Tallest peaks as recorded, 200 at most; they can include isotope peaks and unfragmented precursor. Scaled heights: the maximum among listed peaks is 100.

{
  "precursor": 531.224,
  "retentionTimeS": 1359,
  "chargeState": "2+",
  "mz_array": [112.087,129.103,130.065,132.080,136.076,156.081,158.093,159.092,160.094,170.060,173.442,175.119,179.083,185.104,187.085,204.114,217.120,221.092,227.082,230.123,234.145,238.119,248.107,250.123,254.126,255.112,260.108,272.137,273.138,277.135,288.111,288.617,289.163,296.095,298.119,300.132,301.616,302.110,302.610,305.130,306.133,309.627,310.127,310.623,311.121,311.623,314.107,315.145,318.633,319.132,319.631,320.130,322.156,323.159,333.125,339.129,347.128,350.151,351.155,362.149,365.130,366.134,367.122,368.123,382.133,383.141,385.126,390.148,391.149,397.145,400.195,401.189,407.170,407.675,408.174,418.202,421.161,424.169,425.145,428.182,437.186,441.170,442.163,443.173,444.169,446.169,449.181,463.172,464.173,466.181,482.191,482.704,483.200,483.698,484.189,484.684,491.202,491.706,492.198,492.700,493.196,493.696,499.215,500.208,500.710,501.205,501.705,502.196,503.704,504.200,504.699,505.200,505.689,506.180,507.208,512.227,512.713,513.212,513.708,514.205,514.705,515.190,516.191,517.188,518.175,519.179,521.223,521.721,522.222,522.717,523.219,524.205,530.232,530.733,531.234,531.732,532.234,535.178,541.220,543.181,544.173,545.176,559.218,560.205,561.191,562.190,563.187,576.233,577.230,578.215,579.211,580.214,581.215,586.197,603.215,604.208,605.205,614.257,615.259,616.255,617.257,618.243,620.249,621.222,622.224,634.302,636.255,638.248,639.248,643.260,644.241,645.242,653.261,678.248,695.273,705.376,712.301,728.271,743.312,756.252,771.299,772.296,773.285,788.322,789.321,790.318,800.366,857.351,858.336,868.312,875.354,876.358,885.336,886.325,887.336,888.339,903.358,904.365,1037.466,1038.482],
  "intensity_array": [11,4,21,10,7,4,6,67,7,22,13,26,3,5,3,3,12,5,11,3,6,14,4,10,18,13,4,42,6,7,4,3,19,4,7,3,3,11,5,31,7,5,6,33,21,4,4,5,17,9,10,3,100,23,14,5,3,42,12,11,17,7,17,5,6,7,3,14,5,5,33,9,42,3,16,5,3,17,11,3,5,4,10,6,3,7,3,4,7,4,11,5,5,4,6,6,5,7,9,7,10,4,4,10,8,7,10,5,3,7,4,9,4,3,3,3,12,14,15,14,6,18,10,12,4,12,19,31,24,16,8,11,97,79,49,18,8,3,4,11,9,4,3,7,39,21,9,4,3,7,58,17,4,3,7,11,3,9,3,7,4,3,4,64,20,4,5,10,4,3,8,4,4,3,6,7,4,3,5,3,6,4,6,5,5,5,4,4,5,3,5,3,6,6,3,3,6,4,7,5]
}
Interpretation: WYGNVENR plus an aluminium ion in place of three protons (+23.958 Da), site not determined
Probability correct: 0.90
Competing matches: none in contention
Protein's organism: Fusobacterium nucleatum
Precursor neutral mass: 1060.433 Da
Marked peaks: 112.09 imm R-NH3; 136.08 imm Y; 158.09 y1-NH3; 159.09 imm W; 160.09 imm W isotope; 175.12 y1; 272.14 y2-NH3; 273.14 y2-NH3 isotope; 289.16 y2; 319.63 y5-NH3++; 320.13 y5-NH3++ isotope; 322.16 a2; 323.16 a2 isotope; 350.15 b2; 351.16 b2 isotope; 367.12 int. NVE(al); 368.12 int. NVE(al) isotope; 407.17 b3; 408.17 b3 isotope; 442.16 y3; 523.22 y4-H2O; 524.21 y4-NH3; 638.25 y5-NH3; 639.25 y5-NH3 isotope; 695.27 y6-NH3; 712.30 y6; 756.25 b6-NH3; 773.29 b6; 857.35 y7-H2O; 858.34 y7-NH3; 875.35 y7; 876.36 y7 isotope

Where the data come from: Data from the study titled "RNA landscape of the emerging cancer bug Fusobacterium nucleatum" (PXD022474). The sample was taken from Fusobacterium nucleatum subsp. nucleatum ATCC 23726. Sample details: strain: ATCC 23726. Proteolysis: trypsin. Instrument: Orbitrap Fusion; fragmentation: HCD.